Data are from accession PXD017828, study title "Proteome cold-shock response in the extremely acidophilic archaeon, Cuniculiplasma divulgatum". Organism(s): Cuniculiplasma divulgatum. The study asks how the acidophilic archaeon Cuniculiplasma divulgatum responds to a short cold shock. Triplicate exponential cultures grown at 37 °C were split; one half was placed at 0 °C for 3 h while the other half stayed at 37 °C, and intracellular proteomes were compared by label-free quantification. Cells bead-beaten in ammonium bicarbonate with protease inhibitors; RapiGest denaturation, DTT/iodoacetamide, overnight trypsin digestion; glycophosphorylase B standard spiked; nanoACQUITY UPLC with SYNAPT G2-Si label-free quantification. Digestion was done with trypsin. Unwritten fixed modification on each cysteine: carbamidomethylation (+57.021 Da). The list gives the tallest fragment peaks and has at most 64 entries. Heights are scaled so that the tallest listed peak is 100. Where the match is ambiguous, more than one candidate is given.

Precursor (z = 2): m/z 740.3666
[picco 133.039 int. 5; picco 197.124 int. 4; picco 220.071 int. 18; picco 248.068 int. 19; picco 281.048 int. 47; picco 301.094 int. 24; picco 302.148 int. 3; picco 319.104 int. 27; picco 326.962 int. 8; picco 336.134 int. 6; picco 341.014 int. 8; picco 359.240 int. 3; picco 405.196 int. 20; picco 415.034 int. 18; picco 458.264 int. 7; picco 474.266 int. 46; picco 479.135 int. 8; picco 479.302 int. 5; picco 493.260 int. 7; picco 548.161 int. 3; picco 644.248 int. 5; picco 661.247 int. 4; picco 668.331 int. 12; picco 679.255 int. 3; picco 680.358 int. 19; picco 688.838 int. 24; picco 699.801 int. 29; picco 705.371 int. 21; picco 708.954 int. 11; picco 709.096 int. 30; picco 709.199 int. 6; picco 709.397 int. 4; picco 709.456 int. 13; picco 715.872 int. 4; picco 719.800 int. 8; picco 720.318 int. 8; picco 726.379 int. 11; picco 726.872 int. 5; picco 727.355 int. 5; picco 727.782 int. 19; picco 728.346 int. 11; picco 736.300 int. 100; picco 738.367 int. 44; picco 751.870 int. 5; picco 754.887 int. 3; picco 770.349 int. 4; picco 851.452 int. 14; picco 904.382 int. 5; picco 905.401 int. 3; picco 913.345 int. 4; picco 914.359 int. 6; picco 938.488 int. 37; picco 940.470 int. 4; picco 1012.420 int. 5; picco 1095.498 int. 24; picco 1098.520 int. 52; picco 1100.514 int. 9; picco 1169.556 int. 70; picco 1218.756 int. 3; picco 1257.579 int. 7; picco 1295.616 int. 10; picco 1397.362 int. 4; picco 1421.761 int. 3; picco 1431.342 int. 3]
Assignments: 1095.498 y9 | 1295.616 y11 +SI
Candidate: IASISSYEQQPEK
How sure: possible, 60%
Also possible: another sequence or form (possible, 40%)
Neutral mass: 1478.719 Da